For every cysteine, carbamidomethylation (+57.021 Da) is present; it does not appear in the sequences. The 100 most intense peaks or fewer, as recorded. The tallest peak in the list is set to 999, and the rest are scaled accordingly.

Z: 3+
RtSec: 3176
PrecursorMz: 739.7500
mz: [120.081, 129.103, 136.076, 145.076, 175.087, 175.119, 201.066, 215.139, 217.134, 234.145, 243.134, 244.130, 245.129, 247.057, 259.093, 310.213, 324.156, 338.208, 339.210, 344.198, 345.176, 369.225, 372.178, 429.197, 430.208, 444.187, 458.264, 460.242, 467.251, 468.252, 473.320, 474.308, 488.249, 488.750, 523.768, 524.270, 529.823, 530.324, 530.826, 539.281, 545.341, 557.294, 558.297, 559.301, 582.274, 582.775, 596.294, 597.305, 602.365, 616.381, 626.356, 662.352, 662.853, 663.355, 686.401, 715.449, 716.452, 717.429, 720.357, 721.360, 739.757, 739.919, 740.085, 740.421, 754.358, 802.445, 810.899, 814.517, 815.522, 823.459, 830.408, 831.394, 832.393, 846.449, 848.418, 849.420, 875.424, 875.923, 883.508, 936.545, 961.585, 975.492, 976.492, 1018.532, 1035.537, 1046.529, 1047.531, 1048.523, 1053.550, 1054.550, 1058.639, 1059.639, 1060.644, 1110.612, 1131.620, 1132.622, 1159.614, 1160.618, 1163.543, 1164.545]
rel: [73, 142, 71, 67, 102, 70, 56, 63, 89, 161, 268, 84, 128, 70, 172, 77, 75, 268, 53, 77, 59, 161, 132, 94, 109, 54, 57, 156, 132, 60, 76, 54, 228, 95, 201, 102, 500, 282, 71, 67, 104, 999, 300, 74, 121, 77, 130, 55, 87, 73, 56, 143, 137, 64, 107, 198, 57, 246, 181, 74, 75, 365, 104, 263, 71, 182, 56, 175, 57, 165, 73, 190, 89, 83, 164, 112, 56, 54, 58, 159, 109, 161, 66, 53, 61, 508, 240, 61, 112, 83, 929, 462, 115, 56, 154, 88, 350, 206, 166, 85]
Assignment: FSARPSSIEAIPFVIEKAVR
P(correct): 0.99
Chemical formula: C102H165N27O28; Matched intensity: 44%; Cleavages seen: 10 of 19; Source protein: 2-hydroxyacyl-CoA lyase 1 (HACL1, Q9UJ83); Location: 137-156; Organism: Homo sapiens; Precursor neutral mass: 2216.228 Da; Stretches of unproven order: F1-I8, K17-V19
Assigned peaks:
| m/z | ion |
|---|---|
| 120.081 | F immonium |
| 175.119 | y1 |
| 344.198 | internal-PFV |
| 473.320 | y4 |
| 488.249 | b9^2+ |
| 488.750 | b9^2+ iso1 |
| 523.768 | b10^2+ |
| 524.270 | b10^2+ iso1 |
| 529.823 | y9^2+ |
| 530.324 | y9^2+ iso1 |
| 530.826 | y9^2+ iso2 |
| 602.365 | y5 |
| 686.401 | y12^2+ |
| 715.449 | y6 |
| 716.452 | y6 iso1 |
| 739.757 | prec^3+ |
| 740.085 | prec^3+ iso1 |
| 740.421 | prec^3+ iso2 |
| 814.517 | y7 |
| 815.522 | y7 iso1 |
| 846.449 | b8 |
| 961.585 | y8 |
| 975.492 | b9 |
| 976.492 | b9 iso1 |
| 1018.532 | a10 |
| 1046.529 | b10 |
| 1047.531 | b10 iso1 |
| 1058.639 | y9 |
| 1059.639 | y9 iso1 |
| 1060.644 | y9 iso2 |
| 1131.620 | a11 |
| 1132.622 | a11 iso1 |
| 1159.614 | b11 |
| 1160.618 | b11 iso1 |

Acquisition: Taxon: Homo sapiens. The enzyme used for digestion was trypsin. The technique used to fragment the peptides was HCD.